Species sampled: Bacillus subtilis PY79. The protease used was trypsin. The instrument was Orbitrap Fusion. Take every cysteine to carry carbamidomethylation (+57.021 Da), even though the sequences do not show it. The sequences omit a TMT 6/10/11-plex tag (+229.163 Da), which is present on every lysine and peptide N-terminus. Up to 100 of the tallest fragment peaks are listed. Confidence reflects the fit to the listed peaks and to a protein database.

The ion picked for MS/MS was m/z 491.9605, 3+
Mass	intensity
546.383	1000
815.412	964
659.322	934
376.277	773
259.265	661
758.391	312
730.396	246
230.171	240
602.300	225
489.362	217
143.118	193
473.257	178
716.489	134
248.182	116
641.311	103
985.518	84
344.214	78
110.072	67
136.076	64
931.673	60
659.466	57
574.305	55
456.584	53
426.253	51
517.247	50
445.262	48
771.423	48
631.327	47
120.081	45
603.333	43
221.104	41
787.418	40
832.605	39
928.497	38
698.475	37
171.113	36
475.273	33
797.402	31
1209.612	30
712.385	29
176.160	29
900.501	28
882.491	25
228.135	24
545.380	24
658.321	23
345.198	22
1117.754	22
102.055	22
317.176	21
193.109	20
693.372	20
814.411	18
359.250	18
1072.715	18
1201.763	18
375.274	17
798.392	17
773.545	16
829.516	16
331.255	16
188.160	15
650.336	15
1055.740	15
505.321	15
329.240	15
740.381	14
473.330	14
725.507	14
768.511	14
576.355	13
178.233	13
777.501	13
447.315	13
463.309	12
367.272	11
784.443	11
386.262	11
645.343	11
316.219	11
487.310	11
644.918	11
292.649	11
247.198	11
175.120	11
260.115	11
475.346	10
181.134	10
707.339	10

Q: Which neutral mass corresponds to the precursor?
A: 1472.860 Da, from (m/z − 1.00728) × 3.

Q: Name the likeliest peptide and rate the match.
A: NEEGVGIGIK
Assignment confidence: 0.99

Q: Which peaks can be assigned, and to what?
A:
y1 376.277
y2 489.362
y3 546.383
y4 659.466
y5 716.489
b1 344.214
b2 473.257
b3 602.300
b4 659.322
b5 758.391
b6 815.412
b7 928.497
b8 985.518
y1-NH3 359.250
b4-H2O 641.311
b5-H2O 740.381
b6-H2O 797.402
b6-NH3 798.392
a1 316.219
a2 445.262
a3 574.305
a4 631.327
a5 730.396
a6 787.418
a7 900.501
int. GI-CO 143.118
int. GI 171.113
int. GIG 228.135
Imm-E 102.055
tag ion 230.171

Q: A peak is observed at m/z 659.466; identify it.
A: m/z 659.466 is y4: the last 4 residues (IGIK), charge 1+.

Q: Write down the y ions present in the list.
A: y1, y2, y3, y4 and y5.

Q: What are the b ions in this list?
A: b1, b2, b3, b4, b5, b6, b7 and b8.